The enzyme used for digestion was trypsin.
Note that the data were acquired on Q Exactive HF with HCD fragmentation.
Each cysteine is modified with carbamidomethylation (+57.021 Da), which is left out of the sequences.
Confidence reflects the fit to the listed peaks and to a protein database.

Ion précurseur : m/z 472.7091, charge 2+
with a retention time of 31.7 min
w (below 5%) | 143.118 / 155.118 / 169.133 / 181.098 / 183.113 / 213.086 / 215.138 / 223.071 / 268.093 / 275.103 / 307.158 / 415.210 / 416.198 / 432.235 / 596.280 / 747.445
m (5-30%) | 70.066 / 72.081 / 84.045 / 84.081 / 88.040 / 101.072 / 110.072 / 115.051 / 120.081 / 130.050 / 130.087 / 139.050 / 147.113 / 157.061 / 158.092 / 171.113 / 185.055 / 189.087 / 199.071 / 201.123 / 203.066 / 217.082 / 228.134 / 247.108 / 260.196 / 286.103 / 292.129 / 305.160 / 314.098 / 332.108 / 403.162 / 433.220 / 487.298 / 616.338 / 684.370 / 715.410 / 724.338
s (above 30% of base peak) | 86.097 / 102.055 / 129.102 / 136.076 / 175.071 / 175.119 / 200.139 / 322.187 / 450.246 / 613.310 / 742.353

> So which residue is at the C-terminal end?
Arginine, written R.

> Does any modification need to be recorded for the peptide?
No, there is none to report.

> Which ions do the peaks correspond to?
mz,ion
84.045,immonium E-H2O
88.040,a1
101.072,immonium Q
102.055,immonium E
120.081,immonium F
136.076,immonium Y
158.092,y1-NH3
175.071,a2
175.119,y1
185.055,b2-H2O
189.087,int SE-CO
199.071,int SE-H2O
203.066,b2
217.082,int SE
292.129,int YQ
305.160,y2-NH3
307.158,y4^2
314.098,b3-H2O
322.187,y2
332.108,b3
432.235,y3-H2O
433.220,y3-NH3
450.246,y3
596.280,y4-NH3
613.310,y4
724.338,y5-H2O
742.353,y5

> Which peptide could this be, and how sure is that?
DSEYQFR - confident, 99%

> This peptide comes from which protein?
Titin (Ttn, A2ASS6), residues 29513 to 29519.

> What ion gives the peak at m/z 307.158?
m/z: 307.158 | Ion: y4^2 | Description: the last 4 residues (YQFR), charge 2+

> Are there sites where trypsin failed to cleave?
The peptide contains none.